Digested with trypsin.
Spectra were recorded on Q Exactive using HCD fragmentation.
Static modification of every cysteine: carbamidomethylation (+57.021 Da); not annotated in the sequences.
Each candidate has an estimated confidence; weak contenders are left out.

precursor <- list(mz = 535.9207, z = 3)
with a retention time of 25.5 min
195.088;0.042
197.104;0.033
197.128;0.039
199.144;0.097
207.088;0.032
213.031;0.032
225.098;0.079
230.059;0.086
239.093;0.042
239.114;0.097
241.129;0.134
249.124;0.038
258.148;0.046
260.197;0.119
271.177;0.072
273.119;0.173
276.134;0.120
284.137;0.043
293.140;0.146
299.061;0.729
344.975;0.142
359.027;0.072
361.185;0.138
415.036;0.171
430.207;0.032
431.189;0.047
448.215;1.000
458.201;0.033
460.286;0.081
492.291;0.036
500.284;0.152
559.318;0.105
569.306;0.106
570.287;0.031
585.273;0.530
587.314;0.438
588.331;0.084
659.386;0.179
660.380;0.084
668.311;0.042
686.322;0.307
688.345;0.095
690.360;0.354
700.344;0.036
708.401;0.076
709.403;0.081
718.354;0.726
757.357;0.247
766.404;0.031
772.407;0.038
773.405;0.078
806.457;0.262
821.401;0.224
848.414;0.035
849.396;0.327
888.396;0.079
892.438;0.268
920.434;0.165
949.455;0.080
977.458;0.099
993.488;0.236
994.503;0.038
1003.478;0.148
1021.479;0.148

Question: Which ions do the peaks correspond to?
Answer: int(HS-CO) 197.104; int(HS-H2O) 207.088; int(HS) 225.098; int(TH) 239.114; b2-NH3 241.129; y2-NH3 273.119; y5-H2O^2+ 284.137; y5^2+ 293.140; y3 361.185; y4-H2O 430.207; y4-NH3 431.189; y4 448.215; b4 500.284; a5 559.318; b5-H2O 569.306; b5-NH3 570.287; y5 585.273; b5 587.314; y6-H2O 668.311; y6 686.322; a6 690.360; b6-H2O 700.344; b6 718.354; y7 757.357; a7 821.401; b7 849.396; y8 888.396; a8 892.438; b8 920.434; a9 993.488; b9-H2O 1003.478; b9 1021.479

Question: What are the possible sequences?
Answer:
1. TRLESMMATHSADR, very high

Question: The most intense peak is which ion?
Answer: The ion at m/z 448.215 is y4, corresponding to the last 4 residues (SADR), charge 1+.

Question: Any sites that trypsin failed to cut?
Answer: No cut occurred after R2, so the count is 1.

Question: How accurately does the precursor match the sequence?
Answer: Theoretical m/z 535.9206; mass error +0.2 ppm.